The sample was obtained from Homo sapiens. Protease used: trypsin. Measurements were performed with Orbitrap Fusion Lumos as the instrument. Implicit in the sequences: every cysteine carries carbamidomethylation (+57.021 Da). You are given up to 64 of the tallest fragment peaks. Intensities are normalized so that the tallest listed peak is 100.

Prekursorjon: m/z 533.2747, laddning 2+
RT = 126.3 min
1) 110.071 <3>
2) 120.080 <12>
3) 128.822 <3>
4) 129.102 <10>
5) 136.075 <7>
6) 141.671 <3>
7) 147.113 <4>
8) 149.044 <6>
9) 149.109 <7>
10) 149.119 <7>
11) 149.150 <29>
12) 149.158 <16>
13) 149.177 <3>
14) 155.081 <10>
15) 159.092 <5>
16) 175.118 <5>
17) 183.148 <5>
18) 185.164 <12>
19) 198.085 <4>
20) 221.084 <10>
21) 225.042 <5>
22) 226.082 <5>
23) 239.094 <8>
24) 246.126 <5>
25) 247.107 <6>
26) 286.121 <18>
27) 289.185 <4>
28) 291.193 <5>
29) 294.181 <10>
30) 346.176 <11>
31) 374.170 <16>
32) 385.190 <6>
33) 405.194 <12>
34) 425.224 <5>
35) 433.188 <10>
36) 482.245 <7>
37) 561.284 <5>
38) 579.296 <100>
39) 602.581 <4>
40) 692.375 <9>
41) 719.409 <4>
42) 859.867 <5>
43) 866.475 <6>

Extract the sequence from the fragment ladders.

Precursor record: m/z 533.2747 | charge 2+ | neutral mass 1064.535 Da.

Stepping through the y ions from the C-terminus, beginning from water plus a proton (19.018):
y1 147.113: +128.095 = K
y2 294.181: +147.068 = F
y3 425.224: +131.043 = M
y4 482.245: +57.021 = G
y5 579.296: +97.051 = P
y6 692.375: +113.079 = L/I
From the final y ion to the whole peptide (MH+): 373.17 = a gap (residues unknown)

Combined: <373.17>LPGMFK. These steps give only the mass of each gap. L stands for leucine or isoleucine, which have the same mass.

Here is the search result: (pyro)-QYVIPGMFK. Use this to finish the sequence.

(pyro)-QYV accounts for the 373.17 gap (calc. 373.164).
The whole peptide comes to 1064.536 Da, against 1064.535 measured.

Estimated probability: 99%
Peaks accounted for:
579.296 → y5
286.121 → internal PGM
374.170 → b3
120.080 → F immonium
346.176 → a3
433.188 → internal PGMF
294.181 → y2
155.081 → internal PG
129.102 → y1-H2O
692.375 → y6
482.245 → y4
136.075 → Y immonium
247.107 → a2
425.224 → y3
147.113 → y1